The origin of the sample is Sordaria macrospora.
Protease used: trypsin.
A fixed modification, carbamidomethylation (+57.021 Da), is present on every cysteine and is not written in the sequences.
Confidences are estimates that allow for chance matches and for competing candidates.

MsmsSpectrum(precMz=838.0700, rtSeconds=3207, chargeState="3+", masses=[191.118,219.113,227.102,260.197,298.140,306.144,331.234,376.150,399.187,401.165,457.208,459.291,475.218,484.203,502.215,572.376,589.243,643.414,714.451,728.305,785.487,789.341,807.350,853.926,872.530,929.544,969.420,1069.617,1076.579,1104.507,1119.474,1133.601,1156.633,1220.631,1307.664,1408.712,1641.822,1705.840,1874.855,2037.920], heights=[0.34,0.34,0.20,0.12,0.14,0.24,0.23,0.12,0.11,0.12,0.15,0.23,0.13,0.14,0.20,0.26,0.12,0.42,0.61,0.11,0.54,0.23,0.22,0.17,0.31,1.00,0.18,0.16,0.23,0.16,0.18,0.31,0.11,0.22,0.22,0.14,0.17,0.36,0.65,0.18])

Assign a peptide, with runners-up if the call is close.
AFSPSSETPEATSSGM[Oxidation]GSAAALQALK (confidence 99%)

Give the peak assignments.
{"929.54": "y10+", "714.45": "y7+", "785.49": "y8+", "643.41": "y6+", "1705.84": "y18+", "219.11": "b2+", "191.12": "a2+", "1133.60": "y12+", "572.38": "y5+", "306.14": "b3+", "789.34": "b8-H2O+", "331.23": "y3+", "1076.58": "y11+", "459.29": "y4+", "1307.66": "y14+", "807.35": "b8+", "1220.63": "y13+", "502.22": "internal-PSSET", "227.10": "internal-PE", "1408.71": "y15+", "298.14": "internal-PEA", "401.17": "internal-PSSE", "260.20": "y2+", "399.19": "internal-TPEA", "1156.63": "y13-CH4SO+"}

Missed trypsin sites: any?
Zero missed sites.

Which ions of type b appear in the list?
b2, b3 and b8.

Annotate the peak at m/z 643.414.
You are looking at y6+ at m/z 643.414, which corresponds to the last 6 residues (ALQALK), charge 1+.